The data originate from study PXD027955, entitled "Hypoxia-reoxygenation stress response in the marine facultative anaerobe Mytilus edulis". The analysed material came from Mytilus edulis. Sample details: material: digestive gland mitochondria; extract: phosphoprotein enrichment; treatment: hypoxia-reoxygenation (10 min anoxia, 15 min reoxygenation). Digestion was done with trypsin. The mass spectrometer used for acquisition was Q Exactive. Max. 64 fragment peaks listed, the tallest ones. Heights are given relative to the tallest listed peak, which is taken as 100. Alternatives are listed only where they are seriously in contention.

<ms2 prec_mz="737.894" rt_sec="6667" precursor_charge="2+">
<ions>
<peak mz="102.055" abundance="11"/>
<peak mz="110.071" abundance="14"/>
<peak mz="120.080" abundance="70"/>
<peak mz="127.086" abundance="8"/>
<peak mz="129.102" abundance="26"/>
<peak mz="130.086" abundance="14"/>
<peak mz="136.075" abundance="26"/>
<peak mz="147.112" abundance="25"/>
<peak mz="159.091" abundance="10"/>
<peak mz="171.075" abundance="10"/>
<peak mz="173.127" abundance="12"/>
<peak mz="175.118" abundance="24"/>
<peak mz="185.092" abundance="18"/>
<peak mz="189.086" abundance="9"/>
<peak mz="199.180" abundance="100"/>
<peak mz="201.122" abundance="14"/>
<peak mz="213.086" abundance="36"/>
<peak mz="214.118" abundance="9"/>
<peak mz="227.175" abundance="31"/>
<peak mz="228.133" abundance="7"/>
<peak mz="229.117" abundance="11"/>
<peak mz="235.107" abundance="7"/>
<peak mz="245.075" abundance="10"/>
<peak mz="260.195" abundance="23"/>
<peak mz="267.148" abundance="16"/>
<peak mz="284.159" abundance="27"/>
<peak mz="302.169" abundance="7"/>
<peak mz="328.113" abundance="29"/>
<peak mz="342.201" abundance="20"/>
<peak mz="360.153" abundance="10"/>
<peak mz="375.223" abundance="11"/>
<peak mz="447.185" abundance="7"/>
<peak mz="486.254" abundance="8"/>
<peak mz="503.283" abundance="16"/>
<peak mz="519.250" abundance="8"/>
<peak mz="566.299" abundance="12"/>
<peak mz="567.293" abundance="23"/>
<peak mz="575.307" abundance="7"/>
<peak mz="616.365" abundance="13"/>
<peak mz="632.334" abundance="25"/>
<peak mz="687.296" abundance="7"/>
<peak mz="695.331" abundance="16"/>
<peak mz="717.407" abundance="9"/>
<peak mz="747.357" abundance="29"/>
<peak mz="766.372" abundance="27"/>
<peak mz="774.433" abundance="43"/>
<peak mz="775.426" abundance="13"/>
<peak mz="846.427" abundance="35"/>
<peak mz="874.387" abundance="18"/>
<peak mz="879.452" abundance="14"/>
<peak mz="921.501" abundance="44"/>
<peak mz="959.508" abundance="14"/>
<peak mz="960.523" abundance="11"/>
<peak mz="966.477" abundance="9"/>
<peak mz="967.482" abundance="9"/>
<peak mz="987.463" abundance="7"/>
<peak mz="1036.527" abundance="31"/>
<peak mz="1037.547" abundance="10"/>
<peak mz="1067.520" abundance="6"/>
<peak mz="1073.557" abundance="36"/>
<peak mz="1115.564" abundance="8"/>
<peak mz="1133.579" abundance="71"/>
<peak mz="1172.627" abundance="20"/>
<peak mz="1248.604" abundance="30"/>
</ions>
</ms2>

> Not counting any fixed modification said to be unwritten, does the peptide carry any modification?
No.

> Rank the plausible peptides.
LIDPDFGTLQDLK (firm, 99%)

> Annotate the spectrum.
199.180 = a2, 1133.579 = y10, 120.080 = Imm-F, 921.501 = y8, 774.433 = y7, 213.086 = DP internal, 227.175 = b2, 1036.527 = y9, 1248.604 = y11, 328.113 = DPD internal, 129.102 = y1-H2O, 147.112 = y1, 567.293 = y10²⁺, 260.195 = y2, 342.201 = b3, 185.092 = DP-CO internal, 503.283 = y4, 201.122 = ID-CO internal, 130.086 = y1-NH3, 616.365 = y5, 375.223 = y3, 229.117 = ID internal, 360.153 = PDF internal, 717.407 = y6, 486.254 = y4-NH3, 1115.564 = y10-H2O

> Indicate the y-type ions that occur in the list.
y1, y2, y3, y4, y5, y6, y7, y8, y9, y10 and y11.

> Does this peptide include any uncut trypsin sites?
Missed cleavages: none.